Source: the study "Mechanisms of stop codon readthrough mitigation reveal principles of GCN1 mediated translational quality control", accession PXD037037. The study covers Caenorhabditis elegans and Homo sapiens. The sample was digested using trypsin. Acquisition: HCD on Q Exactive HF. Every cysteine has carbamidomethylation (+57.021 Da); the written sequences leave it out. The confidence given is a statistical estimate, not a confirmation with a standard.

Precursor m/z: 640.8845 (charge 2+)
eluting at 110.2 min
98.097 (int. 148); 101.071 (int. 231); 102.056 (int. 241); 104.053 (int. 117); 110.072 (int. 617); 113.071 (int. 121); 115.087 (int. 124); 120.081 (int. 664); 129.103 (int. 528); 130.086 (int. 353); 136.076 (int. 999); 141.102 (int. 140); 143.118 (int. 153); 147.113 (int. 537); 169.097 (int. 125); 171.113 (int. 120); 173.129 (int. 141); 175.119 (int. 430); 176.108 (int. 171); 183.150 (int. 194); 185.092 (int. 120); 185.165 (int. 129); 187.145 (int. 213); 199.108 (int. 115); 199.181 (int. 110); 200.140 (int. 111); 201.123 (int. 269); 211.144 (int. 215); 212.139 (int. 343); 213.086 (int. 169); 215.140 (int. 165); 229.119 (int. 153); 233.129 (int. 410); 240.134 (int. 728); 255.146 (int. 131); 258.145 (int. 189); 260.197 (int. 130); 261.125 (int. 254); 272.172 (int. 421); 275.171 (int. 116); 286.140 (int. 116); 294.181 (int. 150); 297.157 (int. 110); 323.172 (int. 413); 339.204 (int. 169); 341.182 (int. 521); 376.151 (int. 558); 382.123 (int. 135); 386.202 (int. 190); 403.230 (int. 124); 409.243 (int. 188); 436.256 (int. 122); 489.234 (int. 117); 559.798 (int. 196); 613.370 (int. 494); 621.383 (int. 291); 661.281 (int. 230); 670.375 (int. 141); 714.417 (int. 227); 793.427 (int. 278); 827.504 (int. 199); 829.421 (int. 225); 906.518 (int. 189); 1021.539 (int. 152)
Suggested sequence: (+26.02)-VNTLITPLQQK
Estimated probability: 0.90
Modifications: an acetaldehyde adduct on the N-terminus; Mass error: +3.5 ppm; Explained intensity: 35%; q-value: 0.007; Residues whose order the peaks leave open: V1-N2, P7-L8
Assigned peaks:
98.097 (int. 148) (a1); 101.071 (int. 231) (Imm-Q); 102.056 (int. 241) (unknown); 104.053 (int. 117) (unknown); 110.072 (int. 617) (unknown); 113.071 (int. 121) (unknown); 115.087 (int. 124) (unknown); 120.081 (int. 664) (unknown); 129.103 (int. 528) (y1-H2O); 130.086 (int. 353) (y1-NH3); 136.076 (int. 999) (unknown); 141.102 (int. 140) (unknown); 143.118 (int. 153) (unknown); 147.113 (int. 537) (y1); 169.097 (int. 125) (unknown); 171.113 (int. 120) (unknown); 173.129 (int. 141) (unknown); 175.119 (int. 430) (unknown); 176.108 (int. 171) (unknown); 183.150 (int. 194) (unknown); 185.092 (int. 120) (unknown); 185.165 (int. 129) (unknown); 187.145 (int. 213) (unknown); 199.108 (int. 115) (unknown); 199.181 (int. 110) (unknown); 200.140 (int. 111) (unknown); 201.123 (int. 269) (unknown); 211.144 (int. 215) (unknown); 212.139 (int. 343) (a2); 213.086 (int. 169) (unknown); 215.140 (int. 165) (unknown); 229.119 (int. 153) (unknown); 233.129 (int. 410) (unknown); 240.134 (int. 728) (b2); 255.146 (int. 131) (unknown); 258.145 (int. 189) (y2-NH3); 260.197 (int. 130) (unknown); 261.125 (int. 254) (unknown); 272.172 (int. 421) (unknown); 275.171 (int. 116) (y2); 286.140 (int. 116) (unknown); 294.181 (int. 150) (unknown); 297.157 (int. 110) (unknown); 323.172 (int. 413) (b3-H2O); 339.204 (int. 169) (int PLQ); 341.182 (int. 521) (b3); 376.151 (int. 558) (unknown); 382.123 (int. 135) (unknown); 386.202 (int. 190) (y3-NH3); 403.230 (int. 124) (y3); 409.243 (int. 188) (unknown); 436.256 (int. 122) (b4-H2O); 489.234 (int. 117) (unknown); 559.798 (int. 196) (unknown); 613.370 (int. 494) (y5); 621.383 (int. 291) (unknown); 661.281 (int. 230) (unknown); 670.375 (int. 141) (unknown); 714.417 (int. 227) (y6); 793.427 (int. 278) (unknown); 827.504 (int. 199) (y7); 829.421 (int. 225) (unknown); 906.518 (int. 189) (unknown); 1021.539 (int. 152) (unknown)